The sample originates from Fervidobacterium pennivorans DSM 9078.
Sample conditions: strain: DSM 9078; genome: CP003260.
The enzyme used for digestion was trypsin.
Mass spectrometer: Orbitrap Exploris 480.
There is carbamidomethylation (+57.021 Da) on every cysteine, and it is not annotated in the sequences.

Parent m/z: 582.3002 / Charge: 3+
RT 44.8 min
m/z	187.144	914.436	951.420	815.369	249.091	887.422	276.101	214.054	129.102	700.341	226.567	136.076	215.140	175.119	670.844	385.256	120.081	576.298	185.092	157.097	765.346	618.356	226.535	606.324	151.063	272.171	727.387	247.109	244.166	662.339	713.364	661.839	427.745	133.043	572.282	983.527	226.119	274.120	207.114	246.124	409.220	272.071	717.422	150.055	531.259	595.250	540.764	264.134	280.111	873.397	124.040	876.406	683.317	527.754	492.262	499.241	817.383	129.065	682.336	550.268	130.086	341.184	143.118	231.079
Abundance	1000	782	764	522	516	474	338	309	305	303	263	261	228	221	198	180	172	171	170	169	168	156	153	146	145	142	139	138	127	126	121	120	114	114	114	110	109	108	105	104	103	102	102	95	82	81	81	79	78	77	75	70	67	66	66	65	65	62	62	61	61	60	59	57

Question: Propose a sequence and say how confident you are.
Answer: QYLEEVEHVKESVR
Probability: 0.99

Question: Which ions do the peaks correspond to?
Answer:
ion	m/z
immonium Y	136.076
y1	175.119
a2	264.134
b2-H2O	274.120
y7++	427.745
y8++	492.262
prec-H2O+++	576.298
y10++	606.324
y5	618.356
y11-H2O++	661.839
y11-H2O++ M+1	662.339
y11++	670.844
y6	717.422
y12++	727.387
b7-H2O	873.397
y8	983.527
Probably co-isolated: TM[Oxidation]VDQYFSR (2+, m/z 581.76): b2 249.091, y3 409.220, y4 572.282, y5 700.341, y6 815.369, y7 914.436